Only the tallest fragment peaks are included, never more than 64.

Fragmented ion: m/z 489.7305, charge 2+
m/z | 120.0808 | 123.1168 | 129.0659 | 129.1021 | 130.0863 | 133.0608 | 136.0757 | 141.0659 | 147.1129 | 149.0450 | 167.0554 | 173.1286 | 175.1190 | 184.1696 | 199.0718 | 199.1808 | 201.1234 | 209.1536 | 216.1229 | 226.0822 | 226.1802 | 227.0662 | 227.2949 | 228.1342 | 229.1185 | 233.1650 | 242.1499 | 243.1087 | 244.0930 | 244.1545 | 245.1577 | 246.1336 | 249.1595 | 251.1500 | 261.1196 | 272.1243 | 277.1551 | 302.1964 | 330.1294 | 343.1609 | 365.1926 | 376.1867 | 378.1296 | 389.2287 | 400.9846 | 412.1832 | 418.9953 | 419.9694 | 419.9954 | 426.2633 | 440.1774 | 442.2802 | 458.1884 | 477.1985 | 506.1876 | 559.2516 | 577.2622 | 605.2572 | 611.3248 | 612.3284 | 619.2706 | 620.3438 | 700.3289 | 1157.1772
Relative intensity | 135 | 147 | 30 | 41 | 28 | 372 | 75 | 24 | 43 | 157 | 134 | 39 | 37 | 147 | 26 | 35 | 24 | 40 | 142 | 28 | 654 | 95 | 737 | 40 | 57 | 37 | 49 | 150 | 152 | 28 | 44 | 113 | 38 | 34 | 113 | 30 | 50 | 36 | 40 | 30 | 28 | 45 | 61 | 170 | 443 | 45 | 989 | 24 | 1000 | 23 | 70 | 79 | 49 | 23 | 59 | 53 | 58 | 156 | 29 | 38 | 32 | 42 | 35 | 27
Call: DQDLFVQN
Match confidence: favoured
Peak annotations: 133.0608 = y1, 244.0930 = b2, 243.1087 = y2-H2O, 120.0808 = F immonium, 261.1196 = y2, 227.0662 = b2-NH3, 620.3438 = y5, 700.3289 = b6-H2O, 619.2706 = b5, 343.1609 = y3-NH3, 226.0822 = b2-H2O

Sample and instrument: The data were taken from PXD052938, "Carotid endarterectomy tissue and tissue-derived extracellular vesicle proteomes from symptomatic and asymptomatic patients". The sample analysed here came from Homo sapiens. The proteins had been digested by trypsin. Instrument and fragmentation method: Orbitrap Exploris 480, HCD.